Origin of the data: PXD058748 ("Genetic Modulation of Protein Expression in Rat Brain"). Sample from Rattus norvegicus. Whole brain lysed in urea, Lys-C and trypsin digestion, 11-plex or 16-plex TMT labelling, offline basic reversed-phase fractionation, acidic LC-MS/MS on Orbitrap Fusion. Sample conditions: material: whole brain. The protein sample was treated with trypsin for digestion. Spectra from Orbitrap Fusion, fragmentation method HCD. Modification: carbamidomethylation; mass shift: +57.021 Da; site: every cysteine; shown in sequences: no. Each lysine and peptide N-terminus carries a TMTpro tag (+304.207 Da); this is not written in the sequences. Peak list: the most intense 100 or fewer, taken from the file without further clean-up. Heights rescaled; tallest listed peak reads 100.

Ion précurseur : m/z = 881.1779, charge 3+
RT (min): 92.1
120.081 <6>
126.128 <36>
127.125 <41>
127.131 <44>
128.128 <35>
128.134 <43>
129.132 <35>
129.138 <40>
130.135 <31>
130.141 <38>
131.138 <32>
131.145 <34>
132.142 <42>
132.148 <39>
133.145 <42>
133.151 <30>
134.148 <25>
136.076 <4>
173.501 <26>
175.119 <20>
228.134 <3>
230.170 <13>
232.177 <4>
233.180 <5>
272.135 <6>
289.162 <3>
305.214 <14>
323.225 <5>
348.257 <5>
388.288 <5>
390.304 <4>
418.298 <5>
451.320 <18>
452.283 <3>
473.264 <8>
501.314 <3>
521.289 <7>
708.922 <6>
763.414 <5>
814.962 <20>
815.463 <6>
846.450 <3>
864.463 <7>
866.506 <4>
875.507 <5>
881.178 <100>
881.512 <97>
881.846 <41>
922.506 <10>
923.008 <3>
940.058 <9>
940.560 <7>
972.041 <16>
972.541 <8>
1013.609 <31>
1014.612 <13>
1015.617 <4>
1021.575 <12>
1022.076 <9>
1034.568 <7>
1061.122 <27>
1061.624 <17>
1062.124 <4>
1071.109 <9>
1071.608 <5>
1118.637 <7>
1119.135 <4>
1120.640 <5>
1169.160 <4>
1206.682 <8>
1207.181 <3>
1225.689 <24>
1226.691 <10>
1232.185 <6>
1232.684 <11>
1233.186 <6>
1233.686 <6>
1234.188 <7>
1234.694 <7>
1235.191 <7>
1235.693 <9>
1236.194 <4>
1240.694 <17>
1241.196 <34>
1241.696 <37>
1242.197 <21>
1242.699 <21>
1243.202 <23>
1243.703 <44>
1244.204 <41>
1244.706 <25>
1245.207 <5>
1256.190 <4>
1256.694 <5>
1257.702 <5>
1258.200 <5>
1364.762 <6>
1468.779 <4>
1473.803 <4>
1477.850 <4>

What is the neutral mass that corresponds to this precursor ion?
Taking the proton mass 1.00728 off the m/z and then multiplying by 3 gives 2640.512 Da.

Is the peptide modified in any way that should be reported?
None to report.

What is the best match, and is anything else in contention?
TDLETVALIRPDGSAVVVVLNR [0.99]

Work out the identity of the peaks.
126.128 reporter ion, 127.125 reporter ion, 127.131 reporter ion, 128.128 reporter ion, 128.134 reporter ion, 129.132 reporter ion, 129.138 reporter ion, 130.135 reporter ion, 130.141 reporter ion, 131.138 reporter ion, 131.145 reporter ion, 132.142 reporter ion, 132.148 reporter ion, 133.145 reporter ion, 133.151 reporter ion, 134.148 reporter ion, 175.119 y1, 228.134 int. LN, 272.135 y2-NH3, 289.162 y2, 305.214 cleaved tag, 501.314 y4, 521.289 b2, 708.922 b10++, 763.414 b4, 814.962 b12++, 815.463 b12++ iso1, 846.450 b5-H2O, 864.463 b5, 875.507 precursor-NH3+++, 881.178 precursor+++, 881.512 precursor+++ iso1, 881.846 precursor+++ iso2, 922.506 b15++, 923.008 b15++ iso1, 940.058 y18++, 940.560 y18++ iso1, 972.041 b16++, 972.541 b16++ iso1, 1013.609 y10, 1014.612 y10 iso1, 1015.617 y10 iso2, 1021.575 b17++, 1022.076 b17++ iso1, 1034.568 b7, 1061.122 y20++, 1061.624 y20++ iso1, 1062.124 y20++ iso2, 1071.109 b18++, 1071.608 b18++ iso1, 1118.637 y21++, 1119.135 y21++ iso1, 1120.640 b19++, 1225.689 y12, 1226.691 y12 iso1, 1364.762 y13-NH3, 1477.850 y14-NH3

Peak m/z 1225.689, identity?
The signal at m/z 1225.689 corresponds to y12, namely the last 12 residues (PDGSAVVVVLNR), charge 1+.

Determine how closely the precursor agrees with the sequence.
That is an error of -0.6 ppm, since the calculated m/z is 881.1784.

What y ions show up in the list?
y1, y2, y4, y10, y12, y18, y20 and y21.